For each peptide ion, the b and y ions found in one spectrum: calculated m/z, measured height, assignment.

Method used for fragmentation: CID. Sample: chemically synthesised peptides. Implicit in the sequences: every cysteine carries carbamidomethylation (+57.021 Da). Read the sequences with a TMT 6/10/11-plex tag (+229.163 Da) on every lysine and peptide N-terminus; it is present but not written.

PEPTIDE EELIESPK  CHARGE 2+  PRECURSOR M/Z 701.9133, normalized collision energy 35
1. 359.21/30 b1
2. 376.28/40 y1
3. 401.75/1 y5++
4. 458.29/1 y6++
5. 473.33/100 y2
6. 488.26/76 b2
7. 522.81/1 y7++
8. 560.36/76 y3
9. 601.34/84 b3
10. 689.40/47 y4
11. 714.42/57 b4
12. 802.49/46 y5
13. 843.47/92 b5
14. 915.57/36 y6
15. 930.50/51 b6
16. 1027.55/6 b7
17. 1044.61/22 y7

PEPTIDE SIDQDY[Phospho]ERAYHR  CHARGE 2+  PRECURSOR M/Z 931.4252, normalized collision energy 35
1. 312.18/2 y2
2. 317.20/8 b1
3. 430.29/11 b2
4. 475.24/9 y3
5. 537.73/2 y7++
6. 545.31/100 b3
7. 546.28/47 y4
8. 658.79/3 b8++
9. 659.27/6 y9++
10. 673.37/8 b4
11. 694.31/2 b9++
12. 702.38/12 y5
13. 716.79/5 y10++
14. 773.33/4 y11++
15. 775.84/3 b10++
16. 788.40/89 b5
17. 831.42/12 y6
18. 844.37/20 b11++
19. 1031.43/4 b6
20. 1074.45/59 y7
21. 1160.47/15 b7
22. 1189.48/4 y8
23. 1316.57/4 b8
24. 1317.54/33 y9
25. 1387.61/5 b9
26. 1432.56/4 y10
27. 1550.67/3 b10
28. 1687.73/16 b11

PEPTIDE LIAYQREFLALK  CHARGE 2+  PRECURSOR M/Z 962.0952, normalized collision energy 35
1. 343.25/26 b1
2. 376.28/100 y1
3. 456.34/36 b2
4. 475.30/12 y6++
5. 487.80/3 b6++
6. 489.36/34 y2
7. 527.38/21 b3
8. 553.35/1 y7++
9. 560.40/34 y3
10. 617.38/8 y8++
11. 625.86/1 b8++
12. 673.48/25 y4
13. 690.44/21 b4
14. 698.91/7 y9++
15. 717.92/45 b10++
16. 734.43/16 y10++
17. 774.46/44 b11++
18. 790.97/8 y11++
19. 818.50/22 b5
20. 820.55/34 y5
21. 949.59/22 y6
22. 974.60/8 b6
23. 1103.64/29 b7
24. 1105.69/8 y7
25. 1233.75/16 y8
26. 1250.71/30 b8
27. 1363.79/23 b9
28. 1396.81/18 y9
29. 1434.83/34 b10
30. 1467.85/27 y10
31. 1547.91/56 b11
32. 1580.94/21 y11

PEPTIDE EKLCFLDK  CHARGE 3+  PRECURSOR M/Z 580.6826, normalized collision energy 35
1. 359.21/22 b1
2. 376.28/45 y1
3. 415.28/11 b3++
4. 491.30/27 y2
5. 495.30/27 b4++
6. 568.83/24 b5++
7. 604.39/15 y3
8. 625.37/22 b6++
9. 682.89/100 b7++
10. 691.42/36 y7++
11. 716.47/2 b2
12. 751.46/16 y4
13. 829.55/2 b3
14. 911.49/9 y5
15. 989.59/1 b4
16. 1024.57/4 y6
17. 1136.65/1 b5
18. 1249.74/1 b6
19. 1364.76/1 b7

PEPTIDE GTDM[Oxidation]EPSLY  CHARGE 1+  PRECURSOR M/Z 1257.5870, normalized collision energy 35
1. 388.24/3 b2
2. 479.25/3 y4
3. 503.27/100 b3
4. 650.30/9 b4
5. 779.34/76 b5
6. 876.40/3 b6
7. 963.43/16 b7
8. 971.40/1 y8
9. 1076.51/73 b8

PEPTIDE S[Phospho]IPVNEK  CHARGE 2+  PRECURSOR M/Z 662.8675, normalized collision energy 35
1. 376.28/12 y1
2. 397.17/12 b1
3. 408.24/3 y5++
4. 505.32/4 y2
5. 510.25/4 b2
6. 619.36/8 y3
7. 706.37/3 b4
8. 718.43/1 y4
9. 815.48/100 y5
10. 820.42/3 b5
11. 928.57/22 y6
12. 949.46/4 b6

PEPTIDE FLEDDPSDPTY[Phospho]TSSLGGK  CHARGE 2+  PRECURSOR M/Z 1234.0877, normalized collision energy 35
1. 376.28/4 y1
2. 377.24/4 b1
3. 433.30/2 y2
4. 490.32/12 y3
5. 603.40/3 y4
6. 619.37/7 b3
7. 690.43/4 y5
8. 717.84/1 y11++
9. 734.39/30 b4
10. 777.47/6 y6
11. 809.88/1 y13++
12. 849.42/100 b5
13. 867.40/1 y14++
14. 878.51/7 y7
15. 924.91/2 y15++
16. 946.47/2 b6
17. 989.43/2 y16++
18. 1033.50/5 b7
19. 1045.97/4 y17++
20. 1121.54/5 y8
21. 1148.53/77 b8
22. 1222.59/1 y9
23. 1319.64/70 y10
24. 1346.63/3 b10
25. 1434.67/5 y11
26. 1521.70/11 y12
27. 1589.66/2 b11
28. 1618.76/59 y13
29. 1733.78/9 y14
30. 1848.81/2 y15
31. 1977.85/2 y16

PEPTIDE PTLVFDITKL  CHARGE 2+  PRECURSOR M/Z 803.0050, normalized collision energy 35
1. 409.76/4 y5++
2. 428.27/14 b2
3. 489.36/14 y2
4. 541.35/36 b3
5. 589.37/2 y8++
6. 590.41/21 y3
7. 639.90/5 y9++
8. 640.42/50 b4
9. 703.49/73 y4
10. 737.46/100 b9++
11. 787.49/17 b5
12. 818.52/21 y5
13. 902.52/77 b6
14. 965.59/54 y6
15. 1015.60/12 b7
16. 1064.66/32 y7
17. 1116.65/9 b8
18. 1177.74/10 y8
19. 1278.79/3 y9

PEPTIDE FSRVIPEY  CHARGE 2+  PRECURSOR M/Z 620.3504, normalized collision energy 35
1. 182.08/1 y1
2. 311.12/26 y2
3. 360.22/11 b4++
4. 377.24/5 b1
5. 408.18/50 y3
6. 416.77/39 b5++
7. 464.27/5 b2
8. 465.29/16 b6++
9. 521.26/7 y4
10. 529.81/100 b7++
11. 719.44/10 b4
12. 776.43/2 y6
13. 832.52/61 b5
14. 863.46/11 y7
15. 1058.62/5 b7

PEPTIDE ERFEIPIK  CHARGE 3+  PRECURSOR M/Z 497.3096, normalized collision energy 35
1. 258.16/7 b2++
2. 293.71/15 y3++
3. 331.69/8 b3++
4. 350.25/2 y4++
5. 359.21/5 b1
6. 376.28/31 y1
7. 396.22/100 b4++
8. 414.77/13 y5++
9. 452.76/54 b5++
10. 489.36/50 y2
11. 501.28/4 b6++
12. 515.31/4 b2
13. 557.83/10 b7++
14. 566.36/18 y7++
15. 586.41/71 y3
16. 699.50/18 y4
17. 791.42/4 b4
18. 828.54/4 y5
19. 904.51/8 b5
20. 975.61/1 y6

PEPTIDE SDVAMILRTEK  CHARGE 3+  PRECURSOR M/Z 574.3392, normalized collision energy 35
1. 188.64/2 y1++
2. 253.16/2 y2++
3. 317.20/3 b1
4. 376.28/36 y1
5. 381.74/2 y4++
6. 432.23/40 b2
7. 438.28/5 y5++
8. 494.82/4 y6++
9. 505.32/17 y2
10. 531.30/11 b3
11. 558.33/18 b8++
12. 560.34/38 y7++
13. 595.86/9 y8++
14. 602.33/20 b4
15. 606.37/44 y3
16. 608.85/4 b9++
17. 645.39/100 y9++
18. 673.37/28 b10++
19. 702.91/12 y10++
20. 733.38/42 b5
21. 762.47/2 y4
22. 846.46/23 b6
23. 875.55/1 y5
24. 959.54/6 b7
25. 988.64/2 y6

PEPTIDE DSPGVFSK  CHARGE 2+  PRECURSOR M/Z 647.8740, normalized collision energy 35
1. 345.20/77 b1
2. 376.28/19 y1
3. 432.23/70 b2
4. 463.31/32 y2
5. 475.78/2 y7++
6. 529.28/2 b3
7. 586.30/10 b4
8. 610.38/52 y3
9. 685.37/29 b5
10. 709.44/9 y4
11. 766.47/15 y5
12. 832.44/17 b6
13. 863.52/100 y6
14. 919.47/9 b7
15. 950.55/60 y7